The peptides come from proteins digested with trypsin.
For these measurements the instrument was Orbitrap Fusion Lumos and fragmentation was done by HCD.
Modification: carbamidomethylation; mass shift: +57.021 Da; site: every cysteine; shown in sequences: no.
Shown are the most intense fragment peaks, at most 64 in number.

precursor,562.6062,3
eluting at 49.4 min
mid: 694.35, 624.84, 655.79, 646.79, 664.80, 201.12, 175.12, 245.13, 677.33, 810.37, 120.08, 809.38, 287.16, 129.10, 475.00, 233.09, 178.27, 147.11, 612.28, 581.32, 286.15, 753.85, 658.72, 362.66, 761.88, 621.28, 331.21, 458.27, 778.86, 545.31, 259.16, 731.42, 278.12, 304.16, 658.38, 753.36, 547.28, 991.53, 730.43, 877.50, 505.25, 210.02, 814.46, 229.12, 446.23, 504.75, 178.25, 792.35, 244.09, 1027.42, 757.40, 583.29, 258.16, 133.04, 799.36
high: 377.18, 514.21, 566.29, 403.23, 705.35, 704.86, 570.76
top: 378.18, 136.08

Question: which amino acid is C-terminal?
Arginine, symbol R.

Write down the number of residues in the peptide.
Residue count: 15.

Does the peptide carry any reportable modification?
The answer is no.

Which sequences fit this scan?
YNCSGLNFGKVDVGR
Confidence in the match: confident

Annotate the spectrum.
120.08 [imm(F)], 133.04 [imm(C(cam))], 136.08 [imm(Y)], 175.12 [y1], 278.12 [b2], 331.21 [y3], 446.23 [y4], 545.31 [y5], 581.32 [y11^2], 612.28 [b11-17^2], 624.84 [y12^2], 704.86 [y13^2], 730.43 [y7], 753.36 [y14-17^2], 753.85 [y14-17^2+i], 761.88 [y14^2], 877.50 [y8], 991.53 [y9]

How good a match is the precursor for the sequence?
Computed m/z 562.6070, giving -1.4 ppm error.

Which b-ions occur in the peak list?
b2.

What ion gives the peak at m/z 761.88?
Ion y14^2 is the peak at m/z 761.88: the last 14 residues (NCSGLNFGKVDVGR), charge 2+.